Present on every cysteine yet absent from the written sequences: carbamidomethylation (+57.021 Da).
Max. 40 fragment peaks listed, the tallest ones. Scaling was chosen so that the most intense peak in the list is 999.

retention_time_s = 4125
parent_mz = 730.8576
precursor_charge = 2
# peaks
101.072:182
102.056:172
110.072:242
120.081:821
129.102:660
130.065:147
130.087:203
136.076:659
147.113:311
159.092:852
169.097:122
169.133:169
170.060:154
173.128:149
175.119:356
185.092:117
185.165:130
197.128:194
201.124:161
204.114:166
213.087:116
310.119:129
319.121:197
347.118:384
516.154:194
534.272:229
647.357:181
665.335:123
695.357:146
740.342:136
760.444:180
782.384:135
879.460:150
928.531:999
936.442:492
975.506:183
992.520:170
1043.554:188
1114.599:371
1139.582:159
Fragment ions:
y1 147.113
y4 534.272
y5 647.357
y6 760.444
y8 928.531
y9 1043.554
y10 1114.599
b2 347.118
y1-H2O 129.102
y1-NH3 130.087
a2 319.121
immonium W 159.092
Possible peptides:
1) WCADPALLNCLK, 0.99
Theoretical neutral mass: 1459.6952 Da | Intensity explained: 44% | Bonds covered: 7 of 11 | From protein: E3 ubiquitin-protein ligase UBR1 (UBR1, Q8IWV7) | Protein positions: 1568-1579 | Species: Homo sapiens | Neutral mass: 1459.701 Da | Order not shown by the fragments: W1-C2, P5-A6, N9-L11
Further peaks fit a co-eluting peptide: RPTPQDSPIFLPVDDTSFR (3+), giving y1 175.119, b7 782.384, y8 936.442, b9 992.520, b10 1139.582

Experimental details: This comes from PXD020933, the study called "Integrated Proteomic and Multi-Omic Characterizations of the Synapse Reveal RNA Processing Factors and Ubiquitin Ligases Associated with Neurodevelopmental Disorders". Species in the dataset: Homo sapiens and Mus musculus. Conditions of this sample: strain: hiPSC-derived induced neurons; material: induced neurons; time: 3 weeks; extract: postsynaptic density fraction. Digestion: trypsin. Instrument = Q Exactive; fragmentation = HCD.